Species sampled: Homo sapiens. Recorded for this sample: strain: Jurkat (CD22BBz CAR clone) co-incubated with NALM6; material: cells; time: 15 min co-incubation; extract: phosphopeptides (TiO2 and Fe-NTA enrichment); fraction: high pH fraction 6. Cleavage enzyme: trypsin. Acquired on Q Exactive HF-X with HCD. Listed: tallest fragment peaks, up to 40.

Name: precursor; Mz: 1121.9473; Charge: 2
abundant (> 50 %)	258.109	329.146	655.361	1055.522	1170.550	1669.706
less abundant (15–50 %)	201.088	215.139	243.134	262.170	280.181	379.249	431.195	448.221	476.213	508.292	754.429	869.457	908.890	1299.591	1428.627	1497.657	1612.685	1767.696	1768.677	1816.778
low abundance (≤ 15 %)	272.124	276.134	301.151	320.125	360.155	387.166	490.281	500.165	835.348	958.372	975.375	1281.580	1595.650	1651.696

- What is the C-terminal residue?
  Residue: lysine (K).

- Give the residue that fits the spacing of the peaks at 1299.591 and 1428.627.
  The step is 129.036; glutamate (E) has residue mass 129.043 and matches it.

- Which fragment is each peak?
  280.181 y2 +EK(+4), 379.249 y3 +V, 508.292 y4 +E, 655.361 y5 +F, 754.429 y6 +V, 869.457 y7 +D, 1055.522 y9 +GE, 1170.550 y10 +D, 1299.591 y11 +E, 1428.627 y12 +E, 1767.696 y15 +GDS(ph), 258.109 b3 +GAE, 329.146 b4 +A, 476.213 b5 +F, 262.170 y2-H2O, 490.281 y4-H2O, 1281.580 y11-H2O, 1497.657 y13-H3PO4, 1612.685 y14-H3PO4, 1669.706 y15-H3PO4, 835.348 y15-H3PO4^2, 1816.778 y16-H3PO4, 908.890 y16-H3PO4^2, 975.375 b10-H3PO4, 301.151 a4, 448.221 a5, 201.088 AE internal, 272.124 AEA internal, 276.134 AFG internal, 320.125 FGD internal

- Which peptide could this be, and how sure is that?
  GAEAFGDS(ph)EEDGEDVFEVEK(+4), probability 99%

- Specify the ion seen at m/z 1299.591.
  Identity of m/z 1299.591: y11 - the last 11 residues (EDGEDVFEVEK), charge 1+.

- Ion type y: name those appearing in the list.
  y2, y3, y4, y5, y6, y7, y9, y10, y11, y12 and y15.